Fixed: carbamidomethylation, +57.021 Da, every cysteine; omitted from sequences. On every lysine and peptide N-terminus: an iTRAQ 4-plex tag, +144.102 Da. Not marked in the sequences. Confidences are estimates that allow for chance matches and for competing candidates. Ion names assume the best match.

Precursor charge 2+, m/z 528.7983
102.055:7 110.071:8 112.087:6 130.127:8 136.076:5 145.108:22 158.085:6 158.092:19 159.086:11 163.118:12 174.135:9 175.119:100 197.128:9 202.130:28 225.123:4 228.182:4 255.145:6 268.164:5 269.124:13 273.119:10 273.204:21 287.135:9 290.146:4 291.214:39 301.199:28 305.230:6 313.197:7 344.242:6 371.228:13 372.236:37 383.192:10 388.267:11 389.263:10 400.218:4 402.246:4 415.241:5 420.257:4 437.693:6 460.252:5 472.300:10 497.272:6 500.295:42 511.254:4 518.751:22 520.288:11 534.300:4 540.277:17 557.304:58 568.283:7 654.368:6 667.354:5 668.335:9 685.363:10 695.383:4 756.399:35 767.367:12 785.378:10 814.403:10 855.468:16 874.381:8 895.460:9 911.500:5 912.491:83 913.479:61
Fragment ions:
ion	m/z
Imm-R-NH3	112.09
tag ion	145.11
y1-NH3	158.09
a1	174.14
y1	175.12
b1	202.13
int. PGL	268.16
y2-NH3	273.12
a2	273.20
y2	290.15
b2	301.20
a3	344.24
b3	372.24
int. PGLD	383.19
y4	460.25
a4	472.30
b4	500.30
p-NH3++	520.29
y5-NH3	540.28
y5	557.30
b6	654.37
y6-H2O	667.35
y6-NH3	668.34
y6	685.36
y7	756.40
y8	855.47
Top hit: GVAQPGLDR (prob. 0.99)
Modifications: only the fixed ones; Chemical formula: C42[13C]3H77N14[15N]O14; Backbone bonds with an ion: 8 of 8; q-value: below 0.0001; Source protein: Glutamine rich 2 (Qrich2, A0A140LIY9); Position in protein: 554-562; Taxon: Mus musculus; Precursor neutral mass: 1055.582 Da; Order not fixed by the main ion series: none

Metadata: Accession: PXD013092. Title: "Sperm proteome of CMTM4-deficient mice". The sample originates from Mus musculus. Sample details: material: sperm; itraq mix: Cmtm4 knockout and wild type. Proteolytic enzyme: trypsin. Acquisition instrument: Q Exactive.